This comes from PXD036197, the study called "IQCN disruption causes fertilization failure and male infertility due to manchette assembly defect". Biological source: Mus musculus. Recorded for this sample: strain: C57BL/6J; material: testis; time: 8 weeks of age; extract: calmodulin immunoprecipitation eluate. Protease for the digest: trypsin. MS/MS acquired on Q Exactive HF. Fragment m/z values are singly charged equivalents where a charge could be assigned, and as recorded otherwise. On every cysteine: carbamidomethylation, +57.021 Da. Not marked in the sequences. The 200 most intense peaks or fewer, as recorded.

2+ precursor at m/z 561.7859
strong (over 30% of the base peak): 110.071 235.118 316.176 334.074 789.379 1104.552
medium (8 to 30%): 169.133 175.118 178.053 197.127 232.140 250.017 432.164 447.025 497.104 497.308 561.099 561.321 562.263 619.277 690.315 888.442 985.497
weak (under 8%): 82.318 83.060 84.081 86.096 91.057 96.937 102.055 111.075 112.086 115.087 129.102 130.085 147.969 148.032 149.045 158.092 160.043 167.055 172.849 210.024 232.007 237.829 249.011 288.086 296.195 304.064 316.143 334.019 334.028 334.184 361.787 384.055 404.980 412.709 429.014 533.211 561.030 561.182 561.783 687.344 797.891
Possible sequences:
- HPVVAGGSGEGR (confidence 99%)
Mods: none | Formula: C46H75N17O16 | Calculated mass: 1121.5578 Da | Protein: La-related protein 1 (Larp1, Q6ZQ58) | Protein's organism: Mus musculus | Neutral mass: 1121.557 Da | Residues the ladder does not order: G6-E10
Fragment annotation:
mz,ion
175.118,y1 +R
232.140,y2 +G
619.277,y7
690.315,y8 +A
789.379,y9 +V
888.442,y10 +V
985.497,y11 +P
235.118,b2 +HP
334.184,b3 +V
158.092,y1-NH3
316.176,b3-H2O
687.344,b8-H2O
561.783,p 2+
296.195,int. PVV
102.055,E immonium
110.071,H immonium
112.086,R-NH3 immonium
111.075,H immonium isotope